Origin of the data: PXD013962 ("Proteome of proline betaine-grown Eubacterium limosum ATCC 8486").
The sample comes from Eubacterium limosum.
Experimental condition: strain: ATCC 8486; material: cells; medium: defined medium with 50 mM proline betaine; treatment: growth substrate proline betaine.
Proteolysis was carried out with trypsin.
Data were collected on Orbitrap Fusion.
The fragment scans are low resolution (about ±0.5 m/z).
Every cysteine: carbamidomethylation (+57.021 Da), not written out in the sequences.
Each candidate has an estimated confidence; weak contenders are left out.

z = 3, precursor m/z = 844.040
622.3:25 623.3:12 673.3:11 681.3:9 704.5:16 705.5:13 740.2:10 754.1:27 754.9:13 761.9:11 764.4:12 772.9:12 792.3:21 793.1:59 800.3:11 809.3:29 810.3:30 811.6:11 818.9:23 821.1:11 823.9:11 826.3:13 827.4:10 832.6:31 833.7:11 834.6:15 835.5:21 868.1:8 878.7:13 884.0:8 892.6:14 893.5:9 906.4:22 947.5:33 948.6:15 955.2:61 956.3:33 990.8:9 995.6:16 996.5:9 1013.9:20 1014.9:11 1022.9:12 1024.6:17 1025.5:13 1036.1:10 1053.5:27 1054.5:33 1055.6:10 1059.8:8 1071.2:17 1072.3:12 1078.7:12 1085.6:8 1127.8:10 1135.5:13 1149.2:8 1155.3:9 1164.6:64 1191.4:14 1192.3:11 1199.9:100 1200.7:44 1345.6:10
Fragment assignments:
* 681.3 = b6
* 704.5 = b13++
* 754.1 = b14++
* 810.3 = b7
* 906.4 = b9-H2O
* 1053.5 = b10
* 1071.2 = b19++
* 1199.9 = b21++
Best match: NPELQVEGGEPQEVEENFDWAN 0.60
Precursor neutral mass: 2529.098 Da